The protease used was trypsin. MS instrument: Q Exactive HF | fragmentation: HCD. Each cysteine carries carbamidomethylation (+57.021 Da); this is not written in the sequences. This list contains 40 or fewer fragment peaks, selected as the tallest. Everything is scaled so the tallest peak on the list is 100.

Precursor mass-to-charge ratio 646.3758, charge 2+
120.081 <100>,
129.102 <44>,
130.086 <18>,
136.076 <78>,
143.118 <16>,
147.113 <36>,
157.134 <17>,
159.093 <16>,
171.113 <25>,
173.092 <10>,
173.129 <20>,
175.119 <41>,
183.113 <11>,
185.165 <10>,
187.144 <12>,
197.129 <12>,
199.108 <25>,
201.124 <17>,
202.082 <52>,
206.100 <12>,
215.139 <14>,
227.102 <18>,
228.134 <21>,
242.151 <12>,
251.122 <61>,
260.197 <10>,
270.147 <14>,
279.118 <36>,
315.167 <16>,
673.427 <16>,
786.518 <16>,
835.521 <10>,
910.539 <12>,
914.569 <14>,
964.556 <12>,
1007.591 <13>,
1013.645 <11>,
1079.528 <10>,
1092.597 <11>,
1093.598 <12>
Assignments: 147.113 -> y_1, 260.197 -> y_2, 673.427 -> y_6, 786.518 -> y_7, 914.569 -> y_8, 1013.645 -> y_9, 279.118 -> b_2, 129.102 -> y_1-H2O, 130.086 -> y_1-NH3, 251.122 -> a_2, 120.081 -> Imm-F
Likeliest peptide: MFVQLATQLIK (99%)
PTMs: none
Chemical formula: C60H102N14O15S
Mass error: +0.1 ppm
Backbone bonds with an ion: 6 of 10
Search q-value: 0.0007
Order taken from the database: M1-F2, A6-L9